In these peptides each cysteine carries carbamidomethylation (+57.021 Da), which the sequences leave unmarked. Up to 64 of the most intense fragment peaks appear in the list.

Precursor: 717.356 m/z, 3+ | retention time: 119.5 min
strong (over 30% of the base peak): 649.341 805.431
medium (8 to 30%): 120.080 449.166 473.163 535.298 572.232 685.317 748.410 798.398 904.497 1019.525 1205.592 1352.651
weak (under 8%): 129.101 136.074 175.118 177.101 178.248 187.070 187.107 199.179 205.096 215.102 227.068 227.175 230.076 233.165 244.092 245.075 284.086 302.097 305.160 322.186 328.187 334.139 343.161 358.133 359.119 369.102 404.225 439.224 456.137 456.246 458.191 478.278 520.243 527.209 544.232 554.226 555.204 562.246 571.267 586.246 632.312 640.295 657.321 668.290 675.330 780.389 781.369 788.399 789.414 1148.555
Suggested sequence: NDQDVLIFGEDVGVNGGVFR, 99%
Modified residues: none
Formula: C94H144N26O32
Calculated mass: 2149.0440 Da
Backbone bonds with an ion: 17 of 19
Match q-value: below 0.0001
Observed mass: 2149.046 Da
Ion assignments:
imm F	120.080
y1	175.118
internal-FG-CO	177.101
internal-GE	187.070
internal-DV-CO	187.107
internal-LI-CO	199.179
internal-FG	205.096
internal-DV	215.102
internal-ED-H2O	227.068
internal-LI	227.175
b2	230.076
internal-DQ	244.092
internal-ED	245.075
internal-GED-H2O	284.086
internal-GED	302.097
y2-NH3	305.160
y2	322.186
internal-DVL	328.187
internal-FGE	334.139
internal-QDV	343.161
b3	358.133
internal-DQD	359.119
y3-NH3	404.225
internal-FGED	449.166
b4-NH3	456.137
internal-QDVL	456.246
internal-DQDV	458.191
b4	473.163
y4	478.278
y5	535.298
a5	544.232
b5-H2O	554.226
b5-NH3	555.204
b5	572.232
y6-NH3	632.312
y6	649.341
a6	657.321
b6-NH3	668.290
b6	685.317
y7	748.410
b7-H2O	780.389
b7-NH3	781.369
y8-NH3	788.399
b7	798.398
y8	805.431
y9	904.497
y10	1019.525
y11	1148.555
y12	1205.592
y13	1352.651

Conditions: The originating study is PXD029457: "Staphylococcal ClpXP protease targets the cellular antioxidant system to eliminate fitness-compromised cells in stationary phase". Sample origin: Staphylococcus aureus. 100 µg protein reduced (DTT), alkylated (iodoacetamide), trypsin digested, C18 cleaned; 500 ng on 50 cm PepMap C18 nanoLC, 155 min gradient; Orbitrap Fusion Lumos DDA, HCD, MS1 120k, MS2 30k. Proteolysis: trypsin. Mass spectrometer: Orbitrap Fusion Lumos.